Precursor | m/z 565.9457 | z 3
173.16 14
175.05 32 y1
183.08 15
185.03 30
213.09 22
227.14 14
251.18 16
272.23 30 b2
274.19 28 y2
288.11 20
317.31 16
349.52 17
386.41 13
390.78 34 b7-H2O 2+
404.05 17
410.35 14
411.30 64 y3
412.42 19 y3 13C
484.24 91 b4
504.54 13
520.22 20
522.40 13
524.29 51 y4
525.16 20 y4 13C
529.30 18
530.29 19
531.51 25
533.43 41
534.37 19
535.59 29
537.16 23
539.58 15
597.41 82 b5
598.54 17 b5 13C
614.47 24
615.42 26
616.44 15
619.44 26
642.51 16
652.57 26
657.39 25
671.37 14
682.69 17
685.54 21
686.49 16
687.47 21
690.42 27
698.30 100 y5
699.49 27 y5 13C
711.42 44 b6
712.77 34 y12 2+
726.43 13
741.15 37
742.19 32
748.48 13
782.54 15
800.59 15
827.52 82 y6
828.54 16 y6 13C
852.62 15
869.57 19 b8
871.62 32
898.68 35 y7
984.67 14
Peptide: RDPDLNSAEC(pam)LHVR 90%
Mods: propionamide on C10
Matched intensity: 48%
Cleavages seen: 11 of 13
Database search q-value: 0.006

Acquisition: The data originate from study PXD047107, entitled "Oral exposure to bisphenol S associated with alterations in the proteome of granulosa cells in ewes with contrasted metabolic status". Sample from Ovis aries. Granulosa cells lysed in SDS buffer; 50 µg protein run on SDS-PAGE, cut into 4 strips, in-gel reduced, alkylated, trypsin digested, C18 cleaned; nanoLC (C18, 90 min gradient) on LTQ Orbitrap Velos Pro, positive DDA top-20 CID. Recorded for this sample: strain: Ile-de-France; material: granulosa cells from preovulatory follicles; fraction: gel band 3. Enzymatic digestion was performed using trypsin. Instrument used: LTQ Orbitrap Velos. Fragment masses are of low resolution, good to about 0.5 m/z.